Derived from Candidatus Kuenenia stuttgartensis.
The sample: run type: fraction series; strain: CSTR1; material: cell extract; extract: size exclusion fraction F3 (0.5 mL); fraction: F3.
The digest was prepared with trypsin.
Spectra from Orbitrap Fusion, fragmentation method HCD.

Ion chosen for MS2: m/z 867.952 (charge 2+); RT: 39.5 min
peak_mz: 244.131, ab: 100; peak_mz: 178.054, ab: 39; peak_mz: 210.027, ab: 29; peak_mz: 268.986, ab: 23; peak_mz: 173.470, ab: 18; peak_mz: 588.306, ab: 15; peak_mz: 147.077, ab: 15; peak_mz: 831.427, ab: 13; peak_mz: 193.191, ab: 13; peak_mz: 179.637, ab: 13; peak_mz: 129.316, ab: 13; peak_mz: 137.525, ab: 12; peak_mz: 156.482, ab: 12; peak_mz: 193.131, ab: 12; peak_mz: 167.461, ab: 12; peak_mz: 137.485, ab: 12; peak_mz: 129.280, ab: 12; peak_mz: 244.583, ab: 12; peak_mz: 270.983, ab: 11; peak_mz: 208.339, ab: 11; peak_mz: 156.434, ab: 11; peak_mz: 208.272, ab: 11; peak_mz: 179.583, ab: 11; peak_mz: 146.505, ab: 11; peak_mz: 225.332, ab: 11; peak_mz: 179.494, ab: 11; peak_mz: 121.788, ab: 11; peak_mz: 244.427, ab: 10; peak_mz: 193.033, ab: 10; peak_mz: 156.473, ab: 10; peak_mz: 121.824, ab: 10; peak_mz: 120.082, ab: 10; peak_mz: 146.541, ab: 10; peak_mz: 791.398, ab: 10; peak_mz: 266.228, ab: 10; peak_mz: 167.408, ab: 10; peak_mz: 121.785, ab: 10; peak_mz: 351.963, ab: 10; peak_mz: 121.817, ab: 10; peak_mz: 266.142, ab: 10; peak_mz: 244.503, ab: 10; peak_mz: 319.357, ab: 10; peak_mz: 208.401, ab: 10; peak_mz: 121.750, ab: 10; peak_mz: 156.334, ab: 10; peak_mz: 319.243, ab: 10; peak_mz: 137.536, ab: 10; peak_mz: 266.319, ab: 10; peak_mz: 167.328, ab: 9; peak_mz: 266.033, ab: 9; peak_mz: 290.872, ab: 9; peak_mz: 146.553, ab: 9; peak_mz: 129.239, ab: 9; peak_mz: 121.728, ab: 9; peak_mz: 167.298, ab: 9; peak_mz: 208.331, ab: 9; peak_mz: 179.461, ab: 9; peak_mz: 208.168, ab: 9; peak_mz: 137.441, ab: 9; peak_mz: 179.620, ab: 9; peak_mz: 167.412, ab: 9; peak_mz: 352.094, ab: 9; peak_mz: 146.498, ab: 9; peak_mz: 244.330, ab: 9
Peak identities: 147.08 is y1 +Q, 244.13 is y2 +P, 831.43 is y7, 791.40 is b7, 120.08 is imm F
Sequence: ISFTNDILPLFTEPQ
Est. probability: 65%
Precursor neutral mass: 1733.889 Da